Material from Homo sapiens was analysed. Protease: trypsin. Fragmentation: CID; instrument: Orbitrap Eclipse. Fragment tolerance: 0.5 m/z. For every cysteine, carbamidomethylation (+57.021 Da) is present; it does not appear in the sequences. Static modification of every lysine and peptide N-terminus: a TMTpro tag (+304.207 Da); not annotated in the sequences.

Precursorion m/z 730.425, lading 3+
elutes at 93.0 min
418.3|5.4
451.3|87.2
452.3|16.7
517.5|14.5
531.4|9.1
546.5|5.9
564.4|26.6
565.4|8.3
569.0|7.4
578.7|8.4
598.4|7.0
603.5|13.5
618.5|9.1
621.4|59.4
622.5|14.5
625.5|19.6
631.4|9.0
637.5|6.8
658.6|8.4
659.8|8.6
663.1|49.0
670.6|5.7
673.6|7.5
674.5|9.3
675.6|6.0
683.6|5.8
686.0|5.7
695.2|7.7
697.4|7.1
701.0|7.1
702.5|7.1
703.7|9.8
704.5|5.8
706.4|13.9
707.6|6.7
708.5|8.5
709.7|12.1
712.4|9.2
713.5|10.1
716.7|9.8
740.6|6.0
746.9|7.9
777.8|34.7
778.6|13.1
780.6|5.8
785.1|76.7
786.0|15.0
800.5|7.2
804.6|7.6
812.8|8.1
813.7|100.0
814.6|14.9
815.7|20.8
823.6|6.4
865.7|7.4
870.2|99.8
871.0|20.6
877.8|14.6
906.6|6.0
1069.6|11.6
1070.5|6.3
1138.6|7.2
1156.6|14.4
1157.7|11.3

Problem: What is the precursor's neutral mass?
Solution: Multiplying (m/z − 1.00728) by 3 gives a neutral mass of 2188.253 Da.

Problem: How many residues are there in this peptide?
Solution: 14 residues long.

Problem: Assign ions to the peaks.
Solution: 418.3 -> b1; 451.3 -> y1; 452.3 -> y1 13C; 517.5 -> y7^2+; 531.4 -> b2; 546.5 -> y2-H2O; 564.4 -> y2; 565.4 -> y2 13C; 578.7 -> b7^2+; 603.5 -> y3-H2O; 618.5 -> b8-H2O^2+; 621.4 -> y3; 622.5 -> y3 13C; 663.1 -> b9^2+; 785.1 -> b11^2+; 813.7 -> b12^2+; 870.2 -> b13^2+; 906.6 -> b5; 1069.6 -> b6; 1070.5 -> b6 13C; 1138.6 -> b7-H2O; 1156.6 -> b7; 1157.7 -> b7 13C

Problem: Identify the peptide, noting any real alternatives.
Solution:
#1 ILPDYYSPAMLGLK (very high, 99%)

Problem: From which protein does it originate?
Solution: Growth hormone-regulated TBC protein 1 (GRTP1, Q5TC63), residues 185 to 198.

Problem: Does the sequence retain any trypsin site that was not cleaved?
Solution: Zero.

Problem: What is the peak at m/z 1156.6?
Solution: m/z 1156.6 = b7; the first 7 residues (ILPDYYS), charge 1+.